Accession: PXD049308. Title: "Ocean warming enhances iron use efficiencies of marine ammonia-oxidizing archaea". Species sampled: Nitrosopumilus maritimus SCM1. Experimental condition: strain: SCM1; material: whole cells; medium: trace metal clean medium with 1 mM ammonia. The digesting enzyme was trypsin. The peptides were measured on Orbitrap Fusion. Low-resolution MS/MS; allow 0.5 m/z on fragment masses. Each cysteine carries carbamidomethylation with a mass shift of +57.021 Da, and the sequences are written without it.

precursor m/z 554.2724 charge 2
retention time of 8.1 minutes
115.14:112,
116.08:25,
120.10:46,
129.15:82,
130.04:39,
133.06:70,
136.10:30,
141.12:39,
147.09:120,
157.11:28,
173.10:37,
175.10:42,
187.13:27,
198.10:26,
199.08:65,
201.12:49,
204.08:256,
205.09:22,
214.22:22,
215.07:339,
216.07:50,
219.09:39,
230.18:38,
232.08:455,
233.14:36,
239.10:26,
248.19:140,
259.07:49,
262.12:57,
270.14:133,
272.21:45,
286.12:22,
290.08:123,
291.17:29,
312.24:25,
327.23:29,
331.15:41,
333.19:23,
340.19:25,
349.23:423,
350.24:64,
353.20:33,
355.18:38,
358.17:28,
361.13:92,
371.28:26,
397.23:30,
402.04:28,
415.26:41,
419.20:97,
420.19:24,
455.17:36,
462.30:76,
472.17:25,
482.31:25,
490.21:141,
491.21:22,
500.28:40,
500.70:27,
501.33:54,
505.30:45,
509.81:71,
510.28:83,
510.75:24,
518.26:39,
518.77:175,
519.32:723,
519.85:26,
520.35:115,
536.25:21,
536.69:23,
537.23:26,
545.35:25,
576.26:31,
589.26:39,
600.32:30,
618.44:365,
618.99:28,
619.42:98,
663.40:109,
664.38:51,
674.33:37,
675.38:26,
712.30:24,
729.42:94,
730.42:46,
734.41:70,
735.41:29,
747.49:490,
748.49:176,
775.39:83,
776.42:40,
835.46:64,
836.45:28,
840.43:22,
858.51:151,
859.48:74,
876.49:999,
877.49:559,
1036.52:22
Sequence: ACEEVGITTK (almost certain)
Calculated monoisotopic mass: 1106.5278 Da; Intensity explained: 62%; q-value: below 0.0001; Protein: Bifunctional protein FolD (folD, A9A4N5); Order taken from the database: none
Peak labels: y1 = 147.09, y2 = 248.19, y3 = 349.23, y4 = 462.30, y5 = 519.32, y6 = 618.44, y7 = 747.49, y8 = 876.49, y9 = 1036.52, y9²⁺ = 518.77, b2 = 232.08, b3 = 361.13, b4 = 490.21, b5 = 589.26, y1-H2O = 129.15, y2-H2O = 230.18, y5-H2O = 501.33, y7-H2O = 729.42, y8-H2O = 858.51, b4-H2O = 472.17, a2 = 204.08, a3 = 333.19, y3 13C = 350.24, b4 13C = 491.21, y7 13C = 748.49, y8 13C = 877.49